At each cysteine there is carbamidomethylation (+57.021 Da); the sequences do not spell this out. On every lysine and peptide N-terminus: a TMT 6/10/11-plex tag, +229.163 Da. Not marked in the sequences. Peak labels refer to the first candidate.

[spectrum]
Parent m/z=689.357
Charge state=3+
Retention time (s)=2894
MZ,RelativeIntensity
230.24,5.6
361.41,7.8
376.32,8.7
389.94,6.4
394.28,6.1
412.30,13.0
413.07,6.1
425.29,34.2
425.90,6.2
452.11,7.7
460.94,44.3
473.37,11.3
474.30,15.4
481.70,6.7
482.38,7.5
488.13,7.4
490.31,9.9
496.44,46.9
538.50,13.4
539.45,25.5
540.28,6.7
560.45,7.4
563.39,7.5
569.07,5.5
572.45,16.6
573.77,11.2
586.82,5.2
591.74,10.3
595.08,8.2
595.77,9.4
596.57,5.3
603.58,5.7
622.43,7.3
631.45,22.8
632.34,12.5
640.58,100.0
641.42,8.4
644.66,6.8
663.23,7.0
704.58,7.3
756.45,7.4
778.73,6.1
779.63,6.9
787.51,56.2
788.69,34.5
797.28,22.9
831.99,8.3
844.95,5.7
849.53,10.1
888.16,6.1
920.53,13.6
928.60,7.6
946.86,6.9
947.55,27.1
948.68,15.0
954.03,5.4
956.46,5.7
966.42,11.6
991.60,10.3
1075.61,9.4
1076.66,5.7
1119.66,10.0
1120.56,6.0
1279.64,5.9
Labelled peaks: 361.41: y3 | 490.31: y4 | 787.51: y7 | 394.28: y7^2+ | 947.55: y8 | 474.30: y8^2+ | 1075.61: y9 | 538.50: y9^2+ | 573.77: y10^2+ | 563.39: b3 | 849.53: b6 | 425.29: b6^2+ | 920.53: b7 | 460.94: b7^2+ | 991.60: b8 | 496.44: b8^2+ | 1119.66: b9 | 560.45: b9^2+ | 1279.64: b10 | 640.58: b10^2+ | 473.37: y4-17 | 631.45: b10-18^2+ | 888.16: b15-18^2+ | 622.43: a4 | 788.69: y7 iso1 | 948.68: y8 iso1 | 1076.66: y9 iso1 | 1120.56: b9 iso1
Hits:
1) VSFSQAAAQCPVTESVR (prob. 99%)
Mods: only the fixed ones | Molecular formula: C85[13C]4H145N24[15N]O29S | Calculated monoisotopic mass: 2065.0465 Da | Species: Pelagomonas calceolata | Residues the ladder does not order: V1-F3, S4-A6, P11-T13, S15-R17

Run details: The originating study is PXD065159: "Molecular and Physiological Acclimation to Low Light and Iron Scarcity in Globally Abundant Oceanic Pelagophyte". Material from Pelagomonas calceolata was analysed. Digest: trypsin. These are CID spectra acquired on LTQ Orbitrap Velos. Fragment tolerance: 0.5 m/z.